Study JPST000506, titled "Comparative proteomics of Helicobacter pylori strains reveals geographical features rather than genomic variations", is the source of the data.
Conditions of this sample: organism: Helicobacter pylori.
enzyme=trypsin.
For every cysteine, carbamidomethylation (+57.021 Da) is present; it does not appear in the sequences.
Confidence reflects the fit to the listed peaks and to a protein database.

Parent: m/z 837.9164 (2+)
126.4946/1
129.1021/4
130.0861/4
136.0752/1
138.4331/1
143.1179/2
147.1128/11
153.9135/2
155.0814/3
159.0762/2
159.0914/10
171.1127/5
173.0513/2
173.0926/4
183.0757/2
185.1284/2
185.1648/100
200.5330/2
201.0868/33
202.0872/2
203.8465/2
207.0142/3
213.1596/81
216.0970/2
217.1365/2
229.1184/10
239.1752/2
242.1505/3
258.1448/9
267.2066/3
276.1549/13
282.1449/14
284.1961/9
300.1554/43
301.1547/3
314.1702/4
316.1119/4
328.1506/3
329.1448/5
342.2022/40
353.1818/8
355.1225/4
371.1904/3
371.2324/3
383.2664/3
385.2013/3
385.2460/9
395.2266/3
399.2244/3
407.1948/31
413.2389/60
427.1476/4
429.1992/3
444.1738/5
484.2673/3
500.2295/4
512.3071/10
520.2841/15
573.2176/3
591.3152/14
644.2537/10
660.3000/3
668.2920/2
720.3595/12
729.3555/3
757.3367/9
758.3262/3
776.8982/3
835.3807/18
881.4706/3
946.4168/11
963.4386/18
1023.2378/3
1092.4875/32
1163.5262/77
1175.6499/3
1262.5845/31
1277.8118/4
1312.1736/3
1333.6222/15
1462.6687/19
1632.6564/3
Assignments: [(147.1128, "y1"), (276.1549, "y2"), (407.1948, "y3"), (520.2841, "y4"), (591.3152, "y5"), (720.3595, "y6"), (835.3807, "y7"), (963.4386, "y8"), (1092.4875, "y9"), (1163.5262, "y10"), (1262.5845, "y11"), (1333.6222, "y12"), (1462.6687, "y13"), (213.1596, "b2"), (342.2022, "b3"), (413.2389, "b4"), (512.3071, "b5"), (129.1021, "y1-18"), (130.0861, "y1-17"), (258.1448, "y2-18"), (946.4168, "y8-17"), (395.2266, "b4-18"), (185.1648, "a2"), (385.2460, "a4"), (143.1179, "int. AV-28"), (171.1127, "int. AV"), (173.0926, "int. EA-28"), (183.0757, "int. EA-18"), (185.1284, "int. AL"), (201.0868, "int. EA"), (229.1184, "int. VE"), (242.1505, "int. AVA"), (282.1449, "int. VEA-18"), (300.1554, "int. VEA"), (314.1702, "int. EAL"), (316.1119, "int. DEA"), (329.1448, "int. AEQ"), (371.1904, "int. EAVA"), (399.2244, "int. VEAV"), (429.1992, "int. DEAL"), (444.1738, "int. AEQD")]
Proposed peptide: LVEAVAEQDEALMEK
Certainty: almost certain
Other possibilities: -
Modified residues: none
Calculated mass: 1673.8182 Da
Explained intensity: 85%
Bonds covered: 13 of 14
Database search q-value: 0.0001
Stretches of unproven order: L1-V2